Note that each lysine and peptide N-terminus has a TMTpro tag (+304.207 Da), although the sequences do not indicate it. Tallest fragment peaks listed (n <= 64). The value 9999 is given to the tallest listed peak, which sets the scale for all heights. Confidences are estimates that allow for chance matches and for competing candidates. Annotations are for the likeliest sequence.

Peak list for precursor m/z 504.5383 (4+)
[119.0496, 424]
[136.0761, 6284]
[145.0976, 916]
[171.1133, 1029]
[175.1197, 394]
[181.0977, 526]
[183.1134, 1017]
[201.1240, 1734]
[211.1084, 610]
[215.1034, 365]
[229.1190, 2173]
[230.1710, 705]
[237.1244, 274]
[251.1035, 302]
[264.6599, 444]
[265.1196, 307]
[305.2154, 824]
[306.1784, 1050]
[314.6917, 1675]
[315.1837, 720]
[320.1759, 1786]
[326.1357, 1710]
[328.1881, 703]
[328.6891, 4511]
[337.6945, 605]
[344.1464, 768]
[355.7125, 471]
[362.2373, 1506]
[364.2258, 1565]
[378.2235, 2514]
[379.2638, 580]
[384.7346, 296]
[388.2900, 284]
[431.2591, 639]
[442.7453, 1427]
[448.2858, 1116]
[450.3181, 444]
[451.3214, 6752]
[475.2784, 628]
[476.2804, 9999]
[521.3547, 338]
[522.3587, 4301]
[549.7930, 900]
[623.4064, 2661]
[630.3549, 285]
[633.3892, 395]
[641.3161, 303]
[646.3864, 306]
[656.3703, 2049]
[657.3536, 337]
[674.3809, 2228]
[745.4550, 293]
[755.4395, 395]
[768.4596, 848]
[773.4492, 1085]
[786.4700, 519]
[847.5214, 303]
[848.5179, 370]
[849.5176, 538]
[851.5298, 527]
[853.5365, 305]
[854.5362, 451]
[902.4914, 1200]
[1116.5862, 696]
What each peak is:
- 136.0761: imm. Y
- 183.1134: int. TV-H2O
- 201.1240: int. TV
- 211.1084: int. VE-H2O
- 215.1034: int. VD
- 229.1190: int. VE
- 237.1244: int. YT-CO
- 265.1196: int. YT
- 305.2154: cleaved tag
- 326.1357: int. EVD-H2O
- 328.1881: int. VEV
- 344.1464: int. EVD
- 362.2373: b(1)
- 384.7346: y(4)-H2O^2+
- 448.2858: a(2)
- 451.3214: y(1)
- 476.2804: b(2)
- 522.3587: y(2)
- 623.4064: y(3)
- 641.3161: int. PTVEVD
- 646.3864: a(4)
- 656.3703: b(4)-H2O
- 657.3536: b(4)-NH3
- 674.3809: b(4)
- 745.4550: a(5)
- 755.4395: b(5)-H2O
- 768.4596: y(4)-H2O
- 773.4492: b(5)
- 786.4700: y(4)
- 902.4914: b(6)
- 1116.5862: b(8)
Top hit: GNPTVEVDLYTAK (99%)
Molecular formula: C78[13C]14H149N17[15N]4O28 | Theoretical neutral mass: 2014.1232 Da | Backbone bonds with an ion: 10 of 12 | Neutral mass: 2014.124 Da | Residues the ladder does not order: P3-T4, V7-D8

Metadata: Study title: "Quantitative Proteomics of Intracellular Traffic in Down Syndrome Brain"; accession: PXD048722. The sample was prepared from Mus musculus. The sample: strain: Ts65Dn x B6C3F1 offspring; material: cerebral cortex synaptic fraction; extract: Triton-insoluble synaptic fraction. The peptides result from digestion with trypsin. Acquisition was done on Orbitrap Fusion.